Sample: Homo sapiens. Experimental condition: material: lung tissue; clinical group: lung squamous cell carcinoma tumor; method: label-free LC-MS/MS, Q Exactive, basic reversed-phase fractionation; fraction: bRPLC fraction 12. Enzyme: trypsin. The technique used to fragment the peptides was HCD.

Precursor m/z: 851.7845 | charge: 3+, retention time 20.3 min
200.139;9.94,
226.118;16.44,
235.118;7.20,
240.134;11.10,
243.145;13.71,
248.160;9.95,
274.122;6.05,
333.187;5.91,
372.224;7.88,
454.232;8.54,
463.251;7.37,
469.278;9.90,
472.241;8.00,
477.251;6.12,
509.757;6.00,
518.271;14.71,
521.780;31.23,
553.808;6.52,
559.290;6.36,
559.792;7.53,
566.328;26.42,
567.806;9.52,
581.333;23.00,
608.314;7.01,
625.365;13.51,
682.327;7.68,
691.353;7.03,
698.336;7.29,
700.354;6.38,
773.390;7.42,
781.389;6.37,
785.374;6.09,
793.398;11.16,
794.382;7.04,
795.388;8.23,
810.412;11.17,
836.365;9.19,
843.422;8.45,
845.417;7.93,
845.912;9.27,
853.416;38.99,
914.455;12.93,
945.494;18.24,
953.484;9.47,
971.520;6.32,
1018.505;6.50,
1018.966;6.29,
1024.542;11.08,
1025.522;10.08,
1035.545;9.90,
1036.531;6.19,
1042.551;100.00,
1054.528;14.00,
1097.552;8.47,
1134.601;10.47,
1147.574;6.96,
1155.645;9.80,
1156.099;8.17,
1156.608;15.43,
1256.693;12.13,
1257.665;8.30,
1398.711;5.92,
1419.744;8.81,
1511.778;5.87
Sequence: (+43.01)-AKGQPREPQVYTLPPSRDELTK - probable, 90%
Modifications: carbamylation on the N-terminus | Precursor error: -1.2 ppm | Intensity explained: 53% | Bond coverage: 10 of 21 | Observed mass: 2552.332 Da
Labelled peaks: {"b2-NH3+": 226.118, "b2+": 243.145, "y2+": 248.160, "b8++": 454.232, "b9-NH3++": 509.757, "b9++": 518.271, "y9++": 521.780, "b10-NH3++": 559.290, "b10-NH3++ isotope": 559.792, "b10++": 567.806, "internal PREPQ": 608.314, "b12-NH3++": 691.353, "b7-NH3+": 793.398, "b7+": 810.412, "y8+": 945.494, "b9-NH3+": 1018.505, "y9-H2O+": 1024.542, "y9-NH3+": 1025.522, "b9+": 1035.545, "y9+": 1042.551, "b10+": 1134.601, "y20-NH3++": 1147.574, "y10+": 1155.645, "y20++": 1156.099, "y20++ isotope": 1156.608, "y11+": 1256.693, "b12+": 1398.711, "y12+": 1419.744, "b13+": 1511.778}